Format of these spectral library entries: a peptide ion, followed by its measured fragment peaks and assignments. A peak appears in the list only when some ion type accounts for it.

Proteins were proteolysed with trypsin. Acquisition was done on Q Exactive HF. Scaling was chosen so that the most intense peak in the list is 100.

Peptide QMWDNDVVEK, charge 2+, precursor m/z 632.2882
101.071 19 "a1"
102.055 13 "Imm-E"
104.053 12 "Imm-M"
129.102 36 "y1-H2O"
130.086 24 "y1-NH3"
147.113 40 "y1"
159.091 100 "Imm-W"
201.123 10 "internal VE-CO"
229.118 10 "internal VE"
230.077 7 "internal DN"
232.111 21 "a2"
242.095 20 "b2-H2O"
258.144 35 "y2-H2O"
260.106 8 "b2"
276.155 27 "y2"
302.113 7 "internal WD"
329.145 12 "internal NDV"
345.103 21 "internal DND"
375.223 28 "y3"
429.154 6 "b3-NH3"
444.171 17 "internal DNDV"
474.291 13 "y4"
531.184 10 "internal WDND"
543.196 6 "b4-H2O"
623.280 6 "precursor-H2O++"
703.363 13 "y6"
772.272 28 "b6-H2O"
818.386 22 "y7"
871.340 13 "b7-H2O"
970.408 6 "b8-H2O"
1004.466 15 "y8"
Confidence: high

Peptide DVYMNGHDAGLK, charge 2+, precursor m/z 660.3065
104.053 7 "Imm-M"
110.072 6 "Imm-H"
129.102 15 "y1-H2O"
130.086 12 "y1-NH3"
136.076 100 "Imm-Y"
147.113 21 "y1"
187.108 73 "a2"
215.103 29 "b2"
244.093 4 "internal DAG"
260.196 3 "y2"
267.116 16 "internal YM-CO"
295.110 4 "internal YM"
310.114 3 "internal GHD"
317.218 5 "y3"
378.165 13 "b3"
381.151 3 "internal GHDA"
388.256 16 "y4"
406.205 4 "y8++"
424.157 5 "internal NGHD"
463.213 3 "y9-NH3++"
471.726 6 "y9++"
503.282 10 "y5"
544.744 4 "y10-NH3++"
553.261 7 "y10++"
640.341 8 "y6"
697.363 17 "y7"
793.400 3 "y8-H2O"
794.380 7 "y8-NH3"
811.404 28 "y8"
925.416 4 "y9-NH3"
942.445 19 "y9"
1105.510 13 "y10"
Confidence: high